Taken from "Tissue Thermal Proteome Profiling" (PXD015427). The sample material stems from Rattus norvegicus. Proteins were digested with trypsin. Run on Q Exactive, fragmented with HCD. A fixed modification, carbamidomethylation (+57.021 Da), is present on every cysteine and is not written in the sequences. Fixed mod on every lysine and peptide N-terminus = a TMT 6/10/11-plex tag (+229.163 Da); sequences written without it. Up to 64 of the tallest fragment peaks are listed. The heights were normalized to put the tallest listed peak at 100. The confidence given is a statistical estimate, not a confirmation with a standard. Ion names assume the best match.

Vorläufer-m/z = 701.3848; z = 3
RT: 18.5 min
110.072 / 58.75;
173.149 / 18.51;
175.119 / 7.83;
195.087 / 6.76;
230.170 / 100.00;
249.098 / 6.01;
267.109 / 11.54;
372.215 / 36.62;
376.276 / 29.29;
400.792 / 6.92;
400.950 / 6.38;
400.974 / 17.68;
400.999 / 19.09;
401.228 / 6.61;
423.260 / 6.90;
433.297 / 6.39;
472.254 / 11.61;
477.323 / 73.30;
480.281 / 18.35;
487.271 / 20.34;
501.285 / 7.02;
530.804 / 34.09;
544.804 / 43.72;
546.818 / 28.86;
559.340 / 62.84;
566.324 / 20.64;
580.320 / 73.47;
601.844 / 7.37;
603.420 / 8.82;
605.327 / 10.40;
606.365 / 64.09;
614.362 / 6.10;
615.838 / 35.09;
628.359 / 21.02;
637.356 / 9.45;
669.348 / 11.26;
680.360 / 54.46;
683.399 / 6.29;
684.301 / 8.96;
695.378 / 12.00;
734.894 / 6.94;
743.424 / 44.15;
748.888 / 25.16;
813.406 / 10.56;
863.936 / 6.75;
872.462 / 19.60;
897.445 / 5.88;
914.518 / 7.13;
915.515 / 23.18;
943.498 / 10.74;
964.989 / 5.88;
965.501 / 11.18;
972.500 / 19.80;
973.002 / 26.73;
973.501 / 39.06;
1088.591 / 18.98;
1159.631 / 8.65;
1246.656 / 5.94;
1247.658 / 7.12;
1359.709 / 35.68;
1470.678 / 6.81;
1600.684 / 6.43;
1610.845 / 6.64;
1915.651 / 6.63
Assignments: 376.276: y1, 477.323: y2, 606.365: y3, 743.424: y4, 372.215: y4^2, 872.462: y5, 943.498: y6, 472.254: y6^2, 423.260: b3^2, 480.281: b4^2, 1088.591: b5, 544.804: b5^2, 1159.631: b6, 580.320: b6^2, 615.838: b7^2, 1359.709: b8, 680.360: b8^2, 748.888: b9^2, 813.406: b10^2, 863.936: b11^2, 695.378: precursor-H2O^3, 249.098: int EH-H2O, 267.109: int EH, 110.072: imm. H, 230.170: cleaved tag
Top candidate: KEENEAAEHETK - 99%
Modified residues: only the fixed ones; Elemental formula: C81[13C]12H151N20[15N]3O31; Monoisotopic mass: 2101.1260 Da; Share of listed intensity explained: 60%; Bond coverage: 9 of 11; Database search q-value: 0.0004; Protein: Solute carrier family 43, member 3 (Slc43a3, A0ABK0LPJ3); Position in protein: 290-301